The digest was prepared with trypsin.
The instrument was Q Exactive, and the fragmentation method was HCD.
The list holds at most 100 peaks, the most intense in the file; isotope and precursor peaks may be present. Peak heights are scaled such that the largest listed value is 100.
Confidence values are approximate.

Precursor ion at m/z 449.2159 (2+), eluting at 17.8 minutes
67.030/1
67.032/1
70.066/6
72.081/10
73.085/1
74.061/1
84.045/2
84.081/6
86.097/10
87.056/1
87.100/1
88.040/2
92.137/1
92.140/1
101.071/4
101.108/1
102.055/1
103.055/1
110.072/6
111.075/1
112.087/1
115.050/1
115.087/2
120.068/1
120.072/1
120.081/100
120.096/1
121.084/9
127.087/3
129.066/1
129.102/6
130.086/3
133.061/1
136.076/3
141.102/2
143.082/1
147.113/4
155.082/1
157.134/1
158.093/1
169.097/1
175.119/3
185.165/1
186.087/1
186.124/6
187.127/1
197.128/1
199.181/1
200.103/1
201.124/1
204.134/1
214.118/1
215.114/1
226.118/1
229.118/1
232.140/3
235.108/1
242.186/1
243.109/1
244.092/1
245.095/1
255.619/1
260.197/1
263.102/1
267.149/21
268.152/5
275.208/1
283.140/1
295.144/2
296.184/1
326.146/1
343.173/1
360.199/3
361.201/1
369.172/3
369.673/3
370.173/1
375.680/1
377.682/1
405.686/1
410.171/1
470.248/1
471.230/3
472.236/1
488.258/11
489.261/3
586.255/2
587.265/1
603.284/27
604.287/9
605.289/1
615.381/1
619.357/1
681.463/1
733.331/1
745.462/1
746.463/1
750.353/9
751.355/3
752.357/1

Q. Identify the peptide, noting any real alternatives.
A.
1. FFDQQGR (firm, 99%)

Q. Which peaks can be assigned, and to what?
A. 120.081 imm F; 603.284 y(5); 267.149 a(2); 488.258 y(4); 121.084 imm F iso1; 750.353 y(6); 604.287 y(5) iso1; 268.152 a(2) iso1; 101.071 imm Q; 751.355 y(6) iso1; 360.199 y(3); 175.119 y(1); 471.230 y(4)-NH3; 232.140 y(2); 489.261 y(4) iso1; 295.144 b(2); 88.040 imm D; 84.045 imm Q-NH3; 586.255 y(5)-NH3; 244.092 internal DQ; 263.102 internal FD; 343.173 y(3)-NH3; 470.248 y(4)-H2O; 158.093 y(1)-NH3; 112.087 imm R-NH3; 375.680 y(6)^2+; 235.108 internal FD-CO; 410.171 b(3); 215.114 y(2)-NH3; 605.289 y(5) iso2; 472.236 y(4)-NH3 iso1; 752.357 y(6) iso2; 361.201 y(3) iso1; 186.087 internal QG; 733.331 y(6)-NH3; 245.095 internal DQ iso1

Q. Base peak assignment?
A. At m/z 120.081 the ion is imm F, which denotes the immonium ion of phenylalanine.

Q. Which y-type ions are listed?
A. y1, y2, y3, y4, y5 and y6.

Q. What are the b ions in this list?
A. b2 and b3.

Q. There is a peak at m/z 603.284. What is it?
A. The peak at m/z 603.284 is y(5): the last 5 residues (DQQGR), charge 1+.